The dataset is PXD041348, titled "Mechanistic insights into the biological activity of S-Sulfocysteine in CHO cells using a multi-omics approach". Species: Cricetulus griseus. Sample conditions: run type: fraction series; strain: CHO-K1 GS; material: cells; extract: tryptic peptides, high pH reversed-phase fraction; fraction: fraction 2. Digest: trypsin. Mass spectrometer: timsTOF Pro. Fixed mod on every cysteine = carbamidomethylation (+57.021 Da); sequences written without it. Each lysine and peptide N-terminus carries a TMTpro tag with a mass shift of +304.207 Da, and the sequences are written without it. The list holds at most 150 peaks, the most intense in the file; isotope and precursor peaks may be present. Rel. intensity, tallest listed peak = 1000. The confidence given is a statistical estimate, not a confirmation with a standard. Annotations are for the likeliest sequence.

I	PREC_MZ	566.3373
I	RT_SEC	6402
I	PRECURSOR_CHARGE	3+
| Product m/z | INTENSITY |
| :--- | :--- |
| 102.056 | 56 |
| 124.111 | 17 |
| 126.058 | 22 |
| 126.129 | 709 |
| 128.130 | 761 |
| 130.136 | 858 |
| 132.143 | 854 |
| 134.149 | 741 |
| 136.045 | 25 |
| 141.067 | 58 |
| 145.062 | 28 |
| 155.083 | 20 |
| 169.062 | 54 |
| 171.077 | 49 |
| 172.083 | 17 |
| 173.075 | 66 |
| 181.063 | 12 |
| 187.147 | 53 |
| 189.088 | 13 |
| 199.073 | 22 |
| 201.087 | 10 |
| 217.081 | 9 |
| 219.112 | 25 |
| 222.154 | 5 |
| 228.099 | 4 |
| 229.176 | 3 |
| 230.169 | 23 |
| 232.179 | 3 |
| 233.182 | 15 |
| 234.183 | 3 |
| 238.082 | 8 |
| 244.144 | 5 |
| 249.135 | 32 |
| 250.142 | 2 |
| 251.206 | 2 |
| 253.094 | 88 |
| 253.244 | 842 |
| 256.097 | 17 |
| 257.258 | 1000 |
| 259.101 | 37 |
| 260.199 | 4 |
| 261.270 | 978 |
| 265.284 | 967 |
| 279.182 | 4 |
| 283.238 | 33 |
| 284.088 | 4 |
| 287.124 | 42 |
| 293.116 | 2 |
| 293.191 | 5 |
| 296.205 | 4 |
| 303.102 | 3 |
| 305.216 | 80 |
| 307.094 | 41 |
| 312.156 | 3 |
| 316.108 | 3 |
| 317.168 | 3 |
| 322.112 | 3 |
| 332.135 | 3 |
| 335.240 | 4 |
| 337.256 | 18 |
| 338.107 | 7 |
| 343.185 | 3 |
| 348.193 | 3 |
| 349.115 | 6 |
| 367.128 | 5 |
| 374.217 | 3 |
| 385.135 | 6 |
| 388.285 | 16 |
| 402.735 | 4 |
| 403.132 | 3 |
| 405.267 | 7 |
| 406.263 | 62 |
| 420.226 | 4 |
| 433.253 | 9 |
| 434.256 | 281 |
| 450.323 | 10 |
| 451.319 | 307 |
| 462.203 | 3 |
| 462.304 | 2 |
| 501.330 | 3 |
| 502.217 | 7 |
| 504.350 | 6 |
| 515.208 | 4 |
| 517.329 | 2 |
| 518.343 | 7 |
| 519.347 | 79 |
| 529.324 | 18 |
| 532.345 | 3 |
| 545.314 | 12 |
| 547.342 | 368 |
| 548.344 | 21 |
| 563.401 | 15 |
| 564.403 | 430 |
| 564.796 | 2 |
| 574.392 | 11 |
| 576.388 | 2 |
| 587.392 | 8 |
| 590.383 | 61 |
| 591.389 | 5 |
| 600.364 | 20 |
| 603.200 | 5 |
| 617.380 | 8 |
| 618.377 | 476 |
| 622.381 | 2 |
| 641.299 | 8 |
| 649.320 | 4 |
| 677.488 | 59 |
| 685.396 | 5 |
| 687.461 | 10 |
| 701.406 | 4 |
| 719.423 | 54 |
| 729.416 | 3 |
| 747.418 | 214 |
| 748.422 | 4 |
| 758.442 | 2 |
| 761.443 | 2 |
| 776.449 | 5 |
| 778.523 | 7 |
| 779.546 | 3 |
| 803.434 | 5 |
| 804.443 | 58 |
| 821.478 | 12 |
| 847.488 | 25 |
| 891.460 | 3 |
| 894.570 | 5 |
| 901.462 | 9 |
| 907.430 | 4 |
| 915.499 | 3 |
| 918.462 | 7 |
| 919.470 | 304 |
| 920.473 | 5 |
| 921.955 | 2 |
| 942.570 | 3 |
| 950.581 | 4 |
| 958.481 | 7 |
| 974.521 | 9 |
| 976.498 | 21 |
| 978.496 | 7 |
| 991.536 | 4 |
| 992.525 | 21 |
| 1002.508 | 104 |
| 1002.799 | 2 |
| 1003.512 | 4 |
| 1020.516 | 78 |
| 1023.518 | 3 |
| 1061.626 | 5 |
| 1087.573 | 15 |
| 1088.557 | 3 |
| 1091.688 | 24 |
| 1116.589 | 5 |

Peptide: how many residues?
10 residues long.

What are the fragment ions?
130.14 reporter ion, 132.14 reporter ion, 128.13 reporter ion, 134.15 reporter ion, 126.13 reporter ion, 618.38 b3, 564.40 y2, 547.34 b2, 451.32 y1, 919.47 b6, 434.26 b1, 747.42 b4, 1002.51 b7-H2O, 305.22 tag ion, 519.35 a2, 1020.52 b7, 406.26 a1, 590.38 a3, 677.49 y3, 804.44 b5, 102.06 imm E, 719.42 a4, 548.34 b2 M+1, 992.53 a7, 600.36 b3-H2O, 901.46 b6-H2O, 776.45 a5, 920.47 b6 M+1, 591.39 a3 M+1, 748.42 b4 M+1, 950.58 y6, 1003.51 b7-H2O M+1, 729.42 b4-H2O

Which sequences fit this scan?
1) ELAEGDTILK (prob. 0.99)

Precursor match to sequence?
By calculation the m/z is 566.3374, which means an error of -0.2 ppm.

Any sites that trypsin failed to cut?
Count: 0.